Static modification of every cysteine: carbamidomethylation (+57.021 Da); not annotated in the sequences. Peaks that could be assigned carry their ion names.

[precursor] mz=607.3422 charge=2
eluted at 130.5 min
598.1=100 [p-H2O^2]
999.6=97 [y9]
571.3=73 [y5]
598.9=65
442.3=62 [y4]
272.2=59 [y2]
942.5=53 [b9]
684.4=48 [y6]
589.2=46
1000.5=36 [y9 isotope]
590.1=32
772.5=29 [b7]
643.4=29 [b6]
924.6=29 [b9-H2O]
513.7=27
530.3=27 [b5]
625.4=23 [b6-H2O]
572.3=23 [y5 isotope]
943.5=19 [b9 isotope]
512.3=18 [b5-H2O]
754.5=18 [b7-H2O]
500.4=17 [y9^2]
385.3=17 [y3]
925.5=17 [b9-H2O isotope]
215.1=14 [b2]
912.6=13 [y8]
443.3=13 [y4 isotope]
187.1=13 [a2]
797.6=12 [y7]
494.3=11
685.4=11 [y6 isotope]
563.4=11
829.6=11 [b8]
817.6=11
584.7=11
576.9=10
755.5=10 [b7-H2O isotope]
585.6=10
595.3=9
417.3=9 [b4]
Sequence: TLSDLIEGLPR
Confidence in the match: confident, 99%
PTMs: none
Chemical formula: C53H92N14O18
Error: -1.3 ppm
Share of listed intensity explained: 79%
Bond coverage: 8 of 10
Source protein: Phosphatidylinositol 3-kinase regulatory subunit alpha (CGI_10026383, K1QRS6)
Observed mass: 1212.670 Da
Order not fixed by the main ion series: T1-L2, P10-R11

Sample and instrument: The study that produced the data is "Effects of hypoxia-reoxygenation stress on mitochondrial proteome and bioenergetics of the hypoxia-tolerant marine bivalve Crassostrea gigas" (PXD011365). The sample is from Magallana gigas. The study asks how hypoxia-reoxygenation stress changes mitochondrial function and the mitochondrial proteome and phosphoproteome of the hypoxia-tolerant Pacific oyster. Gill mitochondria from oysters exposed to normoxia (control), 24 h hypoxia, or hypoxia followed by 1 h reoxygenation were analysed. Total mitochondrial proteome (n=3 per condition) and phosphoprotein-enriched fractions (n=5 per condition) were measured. Sample details: material: gill mitochondria; extract: phosphoprotein-enriched mitochondrial proteins. Enzyme used for proteolysis: trypsin. Peptide fragmentation: CID. Fragment tolerance: 0.5 m/z.